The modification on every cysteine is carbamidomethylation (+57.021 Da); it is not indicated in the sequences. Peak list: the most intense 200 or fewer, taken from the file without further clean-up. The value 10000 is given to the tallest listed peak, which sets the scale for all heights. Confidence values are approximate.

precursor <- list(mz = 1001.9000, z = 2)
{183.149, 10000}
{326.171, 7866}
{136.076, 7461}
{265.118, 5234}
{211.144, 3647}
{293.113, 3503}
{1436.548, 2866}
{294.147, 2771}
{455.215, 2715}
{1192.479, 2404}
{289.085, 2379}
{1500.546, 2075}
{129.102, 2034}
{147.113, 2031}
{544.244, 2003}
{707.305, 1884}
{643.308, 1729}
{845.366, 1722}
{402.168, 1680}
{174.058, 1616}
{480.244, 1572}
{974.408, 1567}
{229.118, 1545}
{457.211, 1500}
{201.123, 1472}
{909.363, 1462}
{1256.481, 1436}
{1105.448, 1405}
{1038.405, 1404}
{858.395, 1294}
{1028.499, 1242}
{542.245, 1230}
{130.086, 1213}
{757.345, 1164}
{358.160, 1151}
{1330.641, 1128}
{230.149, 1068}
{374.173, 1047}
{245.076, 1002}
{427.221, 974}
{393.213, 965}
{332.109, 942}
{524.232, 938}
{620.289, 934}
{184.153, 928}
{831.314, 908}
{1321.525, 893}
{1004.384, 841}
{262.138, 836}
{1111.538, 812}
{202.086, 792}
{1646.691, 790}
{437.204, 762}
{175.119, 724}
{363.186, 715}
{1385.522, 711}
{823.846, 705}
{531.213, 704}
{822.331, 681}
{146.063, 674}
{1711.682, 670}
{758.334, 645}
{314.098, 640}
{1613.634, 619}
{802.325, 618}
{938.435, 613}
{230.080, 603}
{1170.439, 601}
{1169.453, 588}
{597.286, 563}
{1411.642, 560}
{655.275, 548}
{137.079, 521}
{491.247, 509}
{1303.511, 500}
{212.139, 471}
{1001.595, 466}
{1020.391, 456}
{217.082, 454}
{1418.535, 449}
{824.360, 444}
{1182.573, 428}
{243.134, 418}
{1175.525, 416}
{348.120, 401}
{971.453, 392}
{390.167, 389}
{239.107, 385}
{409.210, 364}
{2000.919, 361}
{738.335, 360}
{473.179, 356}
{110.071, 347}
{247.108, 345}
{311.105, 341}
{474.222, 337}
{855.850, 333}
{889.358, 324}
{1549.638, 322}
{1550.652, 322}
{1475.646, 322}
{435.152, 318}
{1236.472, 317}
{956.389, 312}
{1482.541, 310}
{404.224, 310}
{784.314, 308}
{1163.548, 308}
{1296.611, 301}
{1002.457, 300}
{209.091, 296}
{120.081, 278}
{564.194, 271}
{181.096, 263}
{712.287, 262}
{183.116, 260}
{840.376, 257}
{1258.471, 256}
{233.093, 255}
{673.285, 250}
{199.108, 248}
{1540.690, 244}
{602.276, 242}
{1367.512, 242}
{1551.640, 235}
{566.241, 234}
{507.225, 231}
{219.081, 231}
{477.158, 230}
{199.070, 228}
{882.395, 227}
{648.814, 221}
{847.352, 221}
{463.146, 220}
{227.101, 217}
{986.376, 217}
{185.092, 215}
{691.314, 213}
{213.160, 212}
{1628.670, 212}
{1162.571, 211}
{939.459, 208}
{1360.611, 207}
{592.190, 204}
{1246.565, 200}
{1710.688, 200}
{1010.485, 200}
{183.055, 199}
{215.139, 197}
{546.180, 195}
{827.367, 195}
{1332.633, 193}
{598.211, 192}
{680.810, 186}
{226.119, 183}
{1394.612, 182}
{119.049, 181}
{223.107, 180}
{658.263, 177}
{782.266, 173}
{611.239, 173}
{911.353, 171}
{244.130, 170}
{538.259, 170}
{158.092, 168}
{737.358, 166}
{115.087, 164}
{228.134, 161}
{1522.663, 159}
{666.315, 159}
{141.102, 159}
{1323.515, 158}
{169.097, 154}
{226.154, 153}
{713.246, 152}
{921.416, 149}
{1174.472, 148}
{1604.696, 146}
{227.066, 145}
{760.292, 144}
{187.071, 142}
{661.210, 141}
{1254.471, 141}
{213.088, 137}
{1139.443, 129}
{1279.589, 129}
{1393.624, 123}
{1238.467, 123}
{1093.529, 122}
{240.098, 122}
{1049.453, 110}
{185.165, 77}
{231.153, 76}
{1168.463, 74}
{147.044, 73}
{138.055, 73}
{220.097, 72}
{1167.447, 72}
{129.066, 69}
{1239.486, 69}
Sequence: YEPLDESMESDYSYM(ox)K
Confidence: firm, 99%
PTMs: oxidation on M15
Elemental formula: C86H123N17O34S2
Calculated monoisotopic mass: 2001.7860 Da
Error: -0.3 ppm
Explained intensity: 52%
Cleavages seen: 14 of 15
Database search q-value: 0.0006
Observed mass: 2001.785 Da
Fragment annotation:
| m/z | ion |
|---|---|
| 129.102 | y1-H2O |
| 130.086 | y1-NH3 |
| 136.076 | immonium Y |
| 137.079 | immonium Y 13C |
| 147.113 | y1 |
| 230.149 | y2-CH4SO |
| 231.153 | y2-CH4SO 13C |
| 265.118 | a2 |
| 293.113 | b2 |
| 294.147 | y2 |
| 314.098 | int(DES-H2O) |
| 326.171 | int(PLD) |
| 332.109 | int(DES) |
| 348.120 | int(ESM) |
| 358.160 | int(LDE) |
| 390.167 | b3 |
| 393.213 | y3-CH4SO |
| 435.152 | int(SMES) |
| 455.215 | int(EPLD) |
| 457.211 | y3 |
| 463.146 | int(DESM) |
| 480.244 | y4-CH4SO |
| 542.245 | int(PLDES) |
| 544.244 | y4 |
| 643.308 | y5-CH4SO |
| 673.285 | int(PLDESM) |
| 707.305 | y5 |
| 758.334 | y6-CH4SO |
| 822.331 | y6 |
| 823.846 | y14-CH4SO 2+ |
| 845.366 | y7-CH4SO |
| 855.850 | y14 2+ |
| 909.363 | y7 |
| 911.353 | y15-H2O 2+ |
| 974.408 | y8-CH4SO |
| 1020.391 | y8-H2O |
| 1038.405 | y8 |
| 1105.448 | y9-CH4SO |
| 1169.453 | y9 |
| 1192.479 | y10-CH4SO |
| 1238.467 | y10-H2O |
| 1256.481 | y10 |
| 1321.525 | y11-CH4SO |
| 1367.512 | y11-H2O |
| 1385.522 | y11 |
| 1436.548 | y12-CH4SO |
| 1482.541 | y12-H2O |
| 1500.546 | y12 |
| 1549.638 | y13-CH4SO |
| 1550.652 | y13-CH4SO 13C |
| 1613.634 | y13 |
| 1646.691 | y14-CH4SO |
| 1710.688 | y14 |

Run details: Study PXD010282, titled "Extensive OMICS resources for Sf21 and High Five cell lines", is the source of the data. Organisms in this study: Spodoptera frugiperda and Trichoplusia ni. Sample conditions: strain: Sf21; material: cells; extract: tryptic peptides, high pH reversed-phase prefractionated; method: MaxQuant Andromeda peak list, HCD FTMS. Digest: trypsin. Fragment peaks have been charge-reduced to 1+ wherever their charge could be determined.